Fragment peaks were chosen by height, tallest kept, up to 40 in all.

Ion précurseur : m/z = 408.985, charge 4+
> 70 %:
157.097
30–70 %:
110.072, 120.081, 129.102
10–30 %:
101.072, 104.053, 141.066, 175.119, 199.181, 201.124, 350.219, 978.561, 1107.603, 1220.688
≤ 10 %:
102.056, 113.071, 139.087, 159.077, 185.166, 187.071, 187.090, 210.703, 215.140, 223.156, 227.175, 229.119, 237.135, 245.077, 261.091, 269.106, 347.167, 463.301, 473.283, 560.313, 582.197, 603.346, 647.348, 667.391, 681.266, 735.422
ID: ADLLIESRPVLHNR
Confidence in the match: firm, 99%
Alternatives: none
Formula: C71H121N23O21
Monoisotopic mass: 1631.9107 Da
Explained intensity: 32%
Backbone bonds with an ion: 7 of 13
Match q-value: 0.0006
Protein match: Shikimate kinase (aroK, P37944)
Protein positions: 122-135
Organism: Bacillus subtilis
Measured neutral mass: 1631.911 Da
Residues the ladder does not order: A1-D2, S7-R8, P9-N13
Ion assignments: 175.119 is y1; 735.422 is y6; 978.561 is y8; 1107.603 is y9; 1220.688 is y10; 667.391 is y11++; 187.071 is b2; 159.077 is a2; 350.219 is internal VLH; 102.056 is Imm-E; 110.072 is Imm-H

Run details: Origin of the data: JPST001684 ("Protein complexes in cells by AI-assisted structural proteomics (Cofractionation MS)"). The sample comes from Bacillus subtilis subsp. subtilis str. 168. Sample conditions: strain: 168. Digestion of the proteins employed trypsin. Spectra were acquired on Q Exactive.